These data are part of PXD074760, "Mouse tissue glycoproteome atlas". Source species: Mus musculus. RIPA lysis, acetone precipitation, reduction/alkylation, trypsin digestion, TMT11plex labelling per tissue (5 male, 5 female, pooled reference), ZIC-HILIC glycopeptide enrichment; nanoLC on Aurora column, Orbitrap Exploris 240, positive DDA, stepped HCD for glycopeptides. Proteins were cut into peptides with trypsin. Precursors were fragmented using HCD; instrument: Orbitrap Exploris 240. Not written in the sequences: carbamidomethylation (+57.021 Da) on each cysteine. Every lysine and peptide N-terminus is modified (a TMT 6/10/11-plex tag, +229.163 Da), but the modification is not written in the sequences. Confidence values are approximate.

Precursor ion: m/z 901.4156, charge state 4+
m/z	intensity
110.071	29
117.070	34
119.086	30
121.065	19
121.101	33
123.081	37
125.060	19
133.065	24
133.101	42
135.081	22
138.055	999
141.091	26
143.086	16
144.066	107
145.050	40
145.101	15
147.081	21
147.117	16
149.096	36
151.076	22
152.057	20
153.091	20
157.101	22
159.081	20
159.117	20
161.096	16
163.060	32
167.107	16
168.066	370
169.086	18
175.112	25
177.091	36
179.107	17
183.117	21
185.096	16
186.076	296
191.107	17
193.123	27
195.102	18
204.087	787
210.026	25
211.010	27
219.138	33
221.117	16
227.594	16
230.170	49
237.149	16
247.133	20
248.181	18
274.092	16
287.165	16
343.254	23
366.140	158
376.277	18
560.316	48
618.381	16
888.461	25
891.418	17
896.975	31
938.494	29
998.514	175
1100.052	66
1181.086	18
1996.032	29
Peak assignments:
mz,ion
138.055,HexNAc fragment
144.066,HexNAc fragment
168.066,HexNAc-2H2O
186.076,HexNAc-H2O
204.087,HexNAc
230.170,intact tag
343.254,b(1)
366.140,HexHexNAc
560.316,y(6)
618.381,b(3)
891.418,y(9)
896.975,Y0++
998.514,Y1++
1100.052,Y2++
1181.086,Y3++
1996.032,Y1
Suggested sequence: IFQANVSEDAAVGSR, glycosylated (about 1810 Da of glycan, composition uncertain), probability 90%